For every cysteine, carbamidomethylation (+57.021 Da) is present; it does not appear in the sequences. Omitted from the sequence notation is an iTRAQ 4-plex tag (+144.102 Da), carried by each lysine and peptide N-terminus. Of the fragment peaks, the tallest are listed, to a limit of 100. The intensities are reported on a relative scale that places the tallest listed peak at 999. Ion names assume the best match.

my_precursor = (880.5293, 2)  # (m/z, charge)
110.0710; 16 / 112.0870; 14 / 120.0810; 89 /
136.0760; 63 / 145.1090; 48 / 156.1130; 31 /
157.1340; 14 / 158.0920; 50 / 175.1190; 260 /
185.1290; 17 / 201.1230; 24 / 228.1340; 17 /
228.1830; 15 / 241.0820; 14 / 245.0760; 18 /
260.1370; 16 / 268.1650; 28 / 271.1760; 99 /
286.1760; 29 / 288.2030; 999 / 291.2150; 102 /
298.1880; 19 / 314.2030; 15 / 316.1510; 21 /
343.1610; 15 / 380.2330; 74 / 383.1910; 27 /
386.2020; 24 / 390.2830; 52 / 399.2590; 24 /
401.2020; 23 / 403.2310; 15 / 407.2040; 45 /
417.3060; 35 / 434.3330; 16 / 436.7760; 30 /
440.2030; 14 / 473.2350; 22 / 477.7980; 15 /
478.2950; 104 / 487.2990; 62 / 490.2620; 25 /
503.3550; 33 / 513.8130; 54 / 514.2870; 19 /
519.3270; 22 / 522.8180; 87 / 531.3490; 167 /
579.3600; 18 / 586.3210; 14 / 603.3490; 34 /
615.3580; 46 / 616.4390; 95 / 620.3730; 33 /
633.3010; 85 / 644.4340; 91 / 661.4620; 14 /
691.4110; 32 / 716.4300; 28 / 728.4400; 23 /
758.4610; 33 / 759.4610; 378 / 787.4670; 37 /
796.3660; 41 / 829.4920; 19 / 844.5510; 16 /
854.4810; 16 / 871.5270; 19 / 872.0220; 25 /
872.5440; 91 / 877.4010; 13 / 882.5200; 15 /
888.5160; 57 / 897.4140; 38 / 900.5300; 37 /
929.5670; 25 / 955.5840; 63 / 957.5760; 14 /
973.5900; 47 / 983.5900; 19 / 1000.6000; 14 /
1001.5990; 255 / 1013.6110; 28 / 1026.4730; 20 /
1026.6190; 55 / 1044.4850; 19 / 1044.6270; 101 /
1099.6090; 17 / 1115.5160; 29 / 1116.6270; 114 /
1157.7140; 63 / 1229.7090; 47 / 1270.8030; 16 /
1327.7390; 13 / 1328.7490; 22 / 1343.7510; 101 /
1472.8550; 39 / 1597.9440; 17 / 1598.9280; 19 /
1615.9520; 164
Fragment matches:
* 175.1190 = y1
* 288.2030 = y2
* 403.2310 = y3
* 490.2620 = y4
* 603.3490 = y5
* 716.4300 = y6
* 787.4670 = y7
* 888.5160 = y8
* 1001.5990 = y9
* 1116.6270 = y10
* 1229.7090 = y11
* 615.3580 = y11++
* 1343.7510 = y12
* 417.3060 = b1
* 531.3490 = b2
* 644.4340 = b3
* 759.4610 = b4
* 872.5440 = b5
* 973.5900 = b6
* 487.2990 = b6++
* 1044.6270 = b7
* 522.8180 = b7++
* 1157.7140 = b8
* 579.3600 = b8++
* 1270.8030 = b9
* 1472.8550 = b11
* 158.0920 = y1-NH3
* 271.1760 = y2-NH3
* 386.2020 = y3-NH3
* 473.2350 = y4-NH3
* 586.3210 = y5-NH3
* 983.5900 = y9-H2O
* 1099.6090 = y10-NH3
* 955.5840 = b6-H2O
* 478.2950 = b6-H2O++
* 1026.6190 = b7-H2O
* 513.8130 = b7-H2O++
* 503.3550 = a2
* 616.4390 = a3
* 844.5510 = a5
* 871.5270 = p-H2O++
* 872.0220 = p-NH3++
* 157.1340 = int(AI-CO)
* 185.1290 = int(AI)
* 201.1230 = int(IS)
* 228.1340 = int(NI)
* 268.1650 = int(LTA-H2O)
* 286.1760 = int(LTA)
* 316.1510 = int(ISD)
* 343.1610 = int(NID)
* 399.2590 = int(LTAI)
* 401.2020 = int(DLTA)
* 112.0870 = Imm-R-NH3
* 145.1090 = whole tag
Proposed sequence: KNIDLTAIISDLR (0.99)
PTMs: only the fixed ones
Elemental formula: C72[13C]6H138N20[15N]2O23
Calculated monoisotopic mass: 1759.0447 Da
Intensity explained: 74%
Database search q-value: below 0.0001
Observed mass: 1759.044 Da

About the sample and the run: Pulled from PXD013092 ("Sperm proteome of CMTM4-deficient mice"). The biological material was derived from Mus musculus. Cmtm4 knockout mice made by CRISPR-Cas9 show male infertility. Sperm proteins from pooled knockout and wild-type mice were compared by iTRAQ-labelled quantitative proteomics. Sample conditions: material: sperm; itraq mix: Cmtm4 knockout and wild type. The proteins were cleaved with trypsin. The mass spectrometer used for acquisition was Q Exactive.